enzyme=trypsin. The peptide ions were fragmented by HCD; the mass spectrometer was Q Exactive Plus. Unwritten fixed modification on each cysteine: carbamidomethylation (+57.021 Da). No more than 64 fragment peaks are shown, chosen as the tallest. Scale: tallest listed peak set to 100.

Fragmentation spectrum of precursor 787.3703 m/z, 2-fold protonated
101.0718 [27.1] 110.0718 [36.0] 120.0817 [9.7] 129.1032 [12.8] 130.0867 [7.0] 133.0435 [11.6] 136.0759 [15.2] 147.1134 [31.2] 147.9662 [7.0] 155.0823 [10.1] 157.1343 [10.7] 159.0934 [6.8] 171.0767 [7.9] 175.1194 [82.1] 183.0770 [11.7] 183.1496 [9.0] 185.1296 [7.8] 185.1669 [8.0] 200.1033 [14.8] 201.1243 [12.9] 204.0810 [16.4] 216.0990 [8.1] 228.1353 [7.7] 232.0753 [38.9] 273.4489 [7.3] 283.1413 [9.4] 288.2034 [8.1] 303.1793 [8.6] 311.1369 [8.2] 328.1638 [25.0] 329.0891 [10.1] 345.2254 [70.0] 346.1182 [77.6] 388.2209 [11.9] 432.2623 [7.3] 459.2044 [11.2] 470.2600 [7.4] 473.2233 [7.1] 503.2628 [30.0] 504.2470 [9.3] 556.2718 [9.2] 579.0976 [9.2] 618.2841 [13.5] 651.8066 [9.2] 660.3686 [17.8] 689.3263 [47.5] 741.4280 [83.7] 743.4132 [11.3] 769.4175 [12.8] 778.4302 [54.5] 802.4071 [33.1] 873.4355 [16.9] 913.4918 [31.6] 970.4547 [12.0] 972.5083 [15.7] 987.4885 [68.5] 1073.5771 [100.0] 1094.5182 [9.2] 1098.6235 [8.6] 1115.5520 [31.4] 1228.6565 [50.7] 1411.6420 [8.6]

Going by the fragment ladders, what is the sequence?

The 2+ precursor at m/z 787.3703 corresponds to a neutral mass of 1572.726 Da.

For the y series, read from the C-terminus and start from water plus a proton (19.018):
y1 175.1194: +156.1016 = R
y2 303.1793: +128.0599 = Q
y4 503.2628: +200.0835 = a gap (could be A + E, in either order)
y5 618.2841: +115.0213 = D
y6 689.3263: +71.0422 = A
y7 802.4071: +113.0808 = L/I
y8 873.4355: +71.0284 = A
y9 987.4885: +114.0530 = N
y10 1115.5520: +128.0635 = Q
Delta mass, final y ion to intact peptide (MH+): 458.18 = an unassigned stretch

We read the b series from the N-terminus, starting from a proton (1.007):
b2 232.0753: +231.0680 = a gap (could be A + C(+57.02), in either order)
b3 346.1182: +114.0429 = N
b4 459.2044: +113.0862 = L/I

Sequence with mass gaps: <231.0680>NLQNALAD<200.0835>QR. L = Leu or Ile.

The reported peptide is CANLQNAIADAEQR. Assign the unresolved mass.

C[Carbamidomethyl]A accounts for the 231.0680 gap (calc. 231.068).
AE accounts for the 200.0835 gap (calc. 200.080).
The peptide's calculated mass is 1572.731 Da.

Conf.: 99%
Peaks accounted for: 175.12 -> y1, 303.18 -> y2, 503.26 -> y4, 618.28 -> y5, 689.33 -> y6, 802.41 -> y7, 873.44 -> y8, 987.49 -> y9, 1115.55 -> y10, 232.08 -> b2, 346.12 -> b3, 459.20 -> b4, 970.45 -> y9-NH3, 329.09 -> b3-NH3, 133.04 -> a1, 204.08 -> a2, 101.07 -> immonium Q